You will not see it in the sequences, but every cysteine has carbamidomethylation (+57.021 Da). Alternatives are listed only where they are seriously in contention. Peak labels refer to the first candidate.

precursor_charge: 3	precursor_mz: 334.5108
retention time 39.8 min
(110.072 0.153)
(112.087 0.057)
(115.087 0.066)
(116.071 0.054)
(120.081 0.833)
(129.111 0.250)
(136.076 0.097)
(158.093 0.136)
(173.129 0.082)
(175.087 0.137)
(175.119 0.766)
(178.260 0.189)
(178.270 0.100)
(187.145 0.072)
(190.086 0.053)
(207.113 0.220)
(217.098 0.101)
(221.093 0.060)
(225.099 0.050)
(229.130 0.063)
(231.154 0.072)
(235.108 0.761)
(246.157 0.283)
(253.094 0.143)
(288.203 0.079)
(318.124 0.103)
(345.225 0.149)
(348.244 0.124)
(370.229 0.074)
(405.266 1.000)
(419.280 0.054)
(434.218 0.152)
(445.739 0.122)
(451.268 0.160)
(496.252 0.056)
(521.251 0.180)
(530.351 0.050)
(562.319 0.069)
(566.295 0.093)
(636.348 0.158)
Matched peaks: y1 +R (175.12) | y2 +A (246.16) | y3 +V (345.23) | y6 +GSF (636.35) | y1-NH3 (158.09) | y2-NH3 (229.13) | imm H (110.07) | imm R-NH3 (112.09) | imm F (120.08)
Suggested sequence: IDHGSFVAR 0.99
Chemical formula: C44H68N14O13
Error: +1.5 ppm
Intensity explained: 35%
Protein: Agmatinase protein (speB1, Q2K9W6)
Protein's organism: Rhizobium etli
Neutral mass: 1000.511 Da
Order not fixed by the main ion series: I1-H3, G4-F6

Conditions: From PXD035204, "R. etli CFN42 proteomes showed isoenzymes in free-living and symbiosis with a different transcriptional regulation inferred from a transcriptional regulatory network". The sample was sourced from Rhizobium etli CFN 42. Conditions of this sample: strain: CFN42; material: free-living cells; setting: free-living culture; time: 6 h growth; medium: minimal medium with ammonium chloride and succinate. Digested with trypsin. Tandem mass spectra were obtained on LTQ by means of HCD fragmentation.